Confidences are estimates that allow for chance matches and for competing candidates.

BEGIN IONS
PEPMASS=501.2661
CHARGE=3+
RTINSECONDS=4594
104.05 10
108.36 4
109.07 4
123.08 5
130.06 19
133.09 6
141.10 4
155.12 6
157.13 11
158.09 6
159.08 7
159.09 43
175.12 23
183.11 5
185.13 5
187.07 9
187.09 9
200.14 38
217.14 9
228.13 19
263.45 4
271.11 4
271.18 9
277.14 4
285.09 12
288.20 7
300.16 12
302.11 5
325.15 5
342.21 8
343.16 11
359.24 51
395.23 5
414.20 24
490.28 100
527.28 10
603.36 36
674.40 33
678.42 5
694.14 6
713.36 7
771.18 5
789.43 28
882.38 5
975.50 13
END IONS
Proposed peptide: NLDALWDALMAIR
How sure: very strong, 99%
Modified residues: none
Calculated mass: 1500.7759 Da
Precursor mass error: +0.4 ppm
Intensity explained: 81%
Backbone bonds with an ion: 11 of 12
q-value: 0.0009
Protein match: Barstar (Barnase inhibitor) (HMP0721_1724, E6MI19)
Location: 34-46
Protein's organism: Pseudoramibacter alactolyticus
Precursor neutral mass: 1500.776 Da
Order not shown by the fragments: N1-L2
Annotation:
- immonium M, 104.05
- int. AL-CO, 157.13
- y1-NH3+, 158.09
- int. DA-CO, 159.08
- immonium W, 159.09
- y1+, 175.12
- int. AL, 185.13
- int. DA, 187.07
- a2+, 200.14
- b2+, 228.13
- y2-NH3+, 271.18
- y2+, 288.20
- int. LDA, 300.16
- int. WD, 302.11
- b3-H2O+, 325.15
- y3-NH3+, 342.21
- b3+, 343.16
- y3+, 359.24
- b4+, 414.20
- y4+, 490.28
- b5+, 527.28
- y5+, 603.36
- y6+, 674.40
- b6+, 713.36
- y7+, 789.43
- y8+, 975.50

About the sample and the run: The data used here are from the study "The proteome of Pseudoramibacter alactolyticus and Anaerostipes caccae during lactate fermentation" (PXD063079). The study's record names Anaerostipes caccae and Pseudoramibacter alactolyticus. Recorded for this sample: material: cells; time: mid-exponential phase. The proteins underwent trypsin digestion. The instrument in this experiment was Q Exactive; ions were fragmented by HCD.